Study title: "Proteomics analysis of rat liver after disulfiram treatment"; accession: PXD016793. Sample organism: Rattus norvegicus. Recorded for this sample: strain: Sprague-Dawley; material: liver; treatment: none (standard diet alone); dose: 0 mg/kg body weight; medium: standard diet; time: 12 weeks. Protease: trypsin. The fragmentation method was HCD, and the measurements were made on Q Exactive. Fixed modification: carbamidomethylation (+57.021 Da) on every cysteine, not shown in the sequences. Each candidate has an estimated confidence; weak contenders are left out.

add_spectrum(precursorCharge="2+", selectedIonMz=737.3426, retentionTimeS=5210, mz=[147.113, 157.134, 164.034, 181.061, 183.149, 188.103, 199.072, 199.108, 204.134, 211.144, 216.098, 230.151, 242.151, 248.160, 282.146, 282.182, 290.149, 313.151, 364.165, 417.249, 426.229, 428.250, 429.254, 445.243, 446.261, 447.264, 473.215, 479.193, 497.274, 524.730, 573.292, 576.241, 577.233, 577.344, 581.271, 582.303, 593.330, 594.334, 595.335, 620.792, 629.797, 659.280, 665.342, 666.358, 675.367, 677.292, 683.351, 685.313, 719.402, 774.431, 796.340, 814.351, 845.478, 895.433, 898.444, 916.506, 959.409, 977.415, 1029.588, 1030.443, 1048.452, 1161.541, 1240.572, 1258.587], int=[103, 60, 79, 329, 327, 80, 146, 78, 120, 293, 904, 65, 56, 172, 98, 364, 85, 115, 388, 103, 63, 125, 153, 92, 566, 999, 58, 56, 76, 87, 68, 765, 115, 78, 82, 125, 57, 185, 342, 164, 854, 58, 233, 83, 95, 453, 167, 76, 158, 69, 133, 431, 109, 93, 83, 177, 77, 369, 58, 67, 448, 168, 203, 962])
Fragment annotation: [(147.113, "y1 +K"), (204.134, "y2 +G"), (364.165, "y3 +C"), (479.193, "y4 +D"), (576.241, "y5 +P"), (677.292, "y6 +T"), (814.351, "y7 +H"), (977.415, "y8 +Y"), (1048.452, "y9 +A"), (524.730, "y9²⁺"), (1161.541, "y10 +L"), (581.271, "y10²⁺"), (1258.587, "y11 +P"), (629.797, "y11²⁺"), (216.098, "b2 +SQ"), (313.151, "b3 +P"), (497.274, "b5 +LA"), (898.444, "b8 +YHT"), (659.280, "y6-H2O"), (796.340, "y7-H2O"), (959.409, "y8-H2O"), (1030.443, "y9-H2O"), (1240.572, "y11-H2O"), (620.792, "y11-H2O²⁺"), (685.313, "y12-NH3²⁺"), (199.072, "b2-NH3"), (188.103, "a2"), (183.149, "PL-CO internal"), (199.108, "TP internal"), (211.144, "PL internal"), (282.182, "PLA internal"), (445.243, "PLAY internal"), (473.215, "AYHT internal"), (582.303, "PLAYH internal"), (683.351, "PLAYHT internal")]
Likeliest peptide: SQPLAYHTPDCGK
ID confidence: 99%
Modifications: only the fixed ones; Bonds covered: 11 of 12; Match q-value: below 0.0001; Observed mass: 1472.671 Da; Order not shown by the fragments: S1-Q2